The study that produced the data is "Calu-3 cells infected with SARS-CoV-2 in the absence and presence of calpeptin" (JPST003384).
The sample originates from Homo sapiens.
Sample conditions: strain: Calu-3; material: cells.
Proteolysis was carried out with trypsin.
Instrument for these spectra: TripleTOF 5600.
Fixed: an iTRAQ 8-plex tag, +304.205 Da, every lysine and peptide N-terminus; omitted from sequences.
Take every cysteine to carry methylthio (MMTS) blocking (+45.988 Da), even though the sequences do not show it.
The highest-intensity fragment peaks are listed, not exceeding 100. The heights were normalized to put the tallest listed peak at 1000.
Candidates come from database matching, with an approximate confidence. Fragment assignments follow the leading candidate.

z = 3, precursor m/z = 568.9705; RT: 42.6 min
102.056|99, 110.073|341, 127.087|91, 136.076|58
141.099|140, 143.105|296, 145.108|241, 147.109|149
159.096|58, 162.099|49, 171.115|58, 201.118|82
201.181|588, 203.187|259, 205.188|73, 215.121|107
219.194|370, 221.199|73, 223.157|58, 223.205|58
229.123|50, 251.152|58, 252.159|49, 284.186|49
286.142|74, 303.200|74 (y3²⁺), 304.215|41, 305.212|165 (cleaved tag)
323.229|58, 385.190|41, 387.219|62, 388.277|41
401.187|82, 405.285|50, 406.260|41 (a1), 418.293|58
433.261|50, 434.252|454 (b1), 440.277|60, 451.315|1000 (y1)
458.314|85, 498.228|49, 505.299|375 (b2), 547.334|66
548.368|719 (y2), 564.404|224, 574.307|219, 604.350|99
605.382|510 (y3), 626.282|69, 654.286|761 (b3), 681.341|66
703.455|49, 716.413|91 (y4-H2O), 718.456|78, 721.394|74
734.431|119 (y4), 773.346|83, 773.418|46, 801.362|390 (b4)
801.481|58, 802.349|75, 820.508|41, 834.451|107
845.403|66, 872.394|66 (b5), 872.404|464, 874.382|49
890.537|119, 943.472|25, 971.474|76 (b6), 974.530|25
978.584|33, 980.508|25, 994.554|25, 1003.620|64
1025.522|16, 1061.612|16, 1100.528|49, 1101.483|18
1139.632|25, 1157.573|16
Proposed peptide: EACFAVEGPK 99%
PTMs: only the fixed ones | Molecular formula: C61[13C]14H121N17[15N]2O21S2 | Monoisotopic mass: 1703.8836 Da | Mass error: +3.5 ppm | Intensity explained: 42% | Bonds covered: 9 of 9 | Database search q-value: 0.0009 | From protein: Albumin (ALB, P02769) | Protein positions: 588-597